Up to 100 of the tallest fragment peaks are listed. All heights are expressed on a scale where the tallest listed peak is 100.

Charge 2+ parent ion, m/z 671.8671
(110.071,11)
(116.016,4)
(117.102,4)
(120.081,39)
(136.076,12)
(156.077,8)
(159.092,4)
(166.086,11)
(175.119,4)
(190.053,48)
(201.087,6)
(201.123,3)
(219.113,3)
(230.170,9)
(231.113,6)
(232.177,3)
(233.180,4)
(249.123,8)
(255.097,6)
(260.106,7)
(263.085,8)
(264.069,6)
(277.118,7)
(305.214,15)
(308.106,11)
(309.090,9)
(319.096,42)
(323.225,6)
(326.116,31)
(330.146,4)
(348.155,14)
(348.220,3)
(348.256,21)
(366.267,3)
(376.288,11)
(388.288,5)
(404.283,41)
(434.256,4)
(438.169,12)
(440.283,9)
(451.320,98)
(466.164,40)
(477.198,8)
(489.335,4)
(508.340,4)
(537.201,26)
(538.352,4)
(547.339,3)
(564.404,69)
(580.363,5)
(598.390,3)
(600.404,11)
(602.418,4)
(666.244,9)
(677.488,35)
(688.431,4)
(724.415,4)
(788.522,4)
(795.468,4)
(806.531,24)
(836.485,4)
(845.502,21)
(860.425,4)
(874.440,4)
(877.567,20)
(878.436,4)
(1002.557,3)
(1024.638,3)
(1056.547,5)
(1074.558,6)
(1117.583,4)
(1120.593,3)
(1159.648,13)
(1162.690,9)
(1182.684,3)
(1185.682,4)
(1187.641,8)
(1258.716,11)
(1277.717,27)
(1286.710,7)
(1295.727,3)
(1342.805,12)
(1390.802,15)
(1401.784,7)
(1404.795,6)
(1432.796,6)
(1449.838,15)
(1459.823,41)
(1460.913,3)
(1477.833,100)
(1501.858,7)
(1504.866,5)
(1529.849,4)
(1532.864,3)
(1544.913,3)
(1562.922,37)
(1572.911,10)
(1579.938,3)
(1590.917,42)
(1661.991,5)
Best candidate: [Acetyl]-M[Oxidation]EFAELIK[TMTpro]
Match confidence: secure, 99%
Formula: C55[13C]7H100N10[15N]2O18S | Bond coverage: 7 of 7 | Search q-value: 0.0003 | Protein: Myotubularin-related protein 9 (Mtmr9, A6K6G4) | Residues: 1-8 | Order taken from the database: none
Assigned peaks:
m/z 120.081: immonium F
m/z 190.053: b1
m/z 255.097: b2-64
m/z 305.214: intact tag
m/z 319.096: b2
m/z 330.146: internal EFA-18
m/z 348.155: internal EFA
m/z 438.169: a3
m/z 451.320: y1
m/z 466.164: b3
m/z 477.198: internal EFAE
m/z 537.201: b4
m/z 564.404: y2
m/z 666.244: b5
m/z 677.488: y3
m/z 788.522: y4-18
m/z 806.531: y4
m/z 877.567: y5
m/z 1024.638: y6

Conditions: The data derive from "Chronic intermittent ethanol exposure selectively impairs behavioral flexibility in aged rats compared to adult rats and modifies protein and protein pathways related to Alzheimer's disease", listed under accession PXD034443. Organism(s): Rattus norvegicus. Young adult (8 weeks) and aged (70 weeks) rats received ethanol or water by gavage every other day ten times, then were tested for spatial memory and behavioral flexibility. Hippocampal proteomes and phosphoproteomes were compared between ethanol- and water-treated rats within each age group using TMTpro multiplexing, with one plex per age group fractionated into many runs. The digesting enzyme was trypsin. Instrument for these spectra: Q Exactive HF.